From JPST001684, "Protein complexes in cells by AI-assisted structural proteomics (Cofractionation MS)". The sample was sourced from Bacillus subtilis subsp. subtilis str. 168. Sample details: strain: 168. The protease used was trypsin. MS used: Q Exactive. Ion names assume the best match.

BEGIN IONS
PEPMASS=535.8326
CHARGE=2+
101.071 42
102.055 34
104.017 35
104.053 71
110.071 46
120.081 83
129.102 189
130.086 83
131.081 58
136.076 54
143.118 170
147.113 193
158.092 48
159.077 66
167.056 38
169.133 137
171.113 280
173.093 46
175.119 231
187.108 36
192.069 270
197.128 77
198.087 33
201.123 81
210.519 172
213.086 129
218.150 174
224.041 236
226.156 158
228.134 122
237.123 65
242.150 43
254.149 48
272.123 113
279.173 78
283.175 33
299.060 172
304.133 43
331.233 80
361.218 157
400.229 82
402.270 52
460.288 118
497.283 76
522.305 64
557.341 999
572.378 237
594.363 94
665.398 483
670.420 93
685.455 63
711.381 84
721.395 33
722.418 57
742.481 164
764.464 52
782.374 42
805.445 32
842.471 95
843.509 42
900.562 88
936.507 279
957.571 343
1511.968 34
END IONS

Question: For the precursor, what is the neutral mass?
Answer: Mass (neutral) 1069.651 Da, computed as (m/z − 1.00728) × 2.

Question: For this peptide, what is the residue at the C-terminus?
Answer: Lysine (K).

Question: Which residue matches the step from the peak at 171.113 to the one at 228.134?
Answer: A residue mass of 57.021, that of glycine (G), matches the observed gap of 57.021.

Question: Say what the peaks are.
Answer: 957.571: y11 | 171.113: b2 | 572.378: y6 | 147.113: y1 | 129.102: y1-H2O | 218.150: y2 | 143.118: a2 | 742.481: y8 | 228.134: b3 | 130.086: y1-NH3 | 201.123: y2-NH3 | 331.233: y3 | 685.455: y7 | 722.418: b9-H2O | 402.270: y4 | 242.150: int. GLA

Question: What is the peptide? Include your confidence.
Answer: LGGTGLGLAIAK - 0.99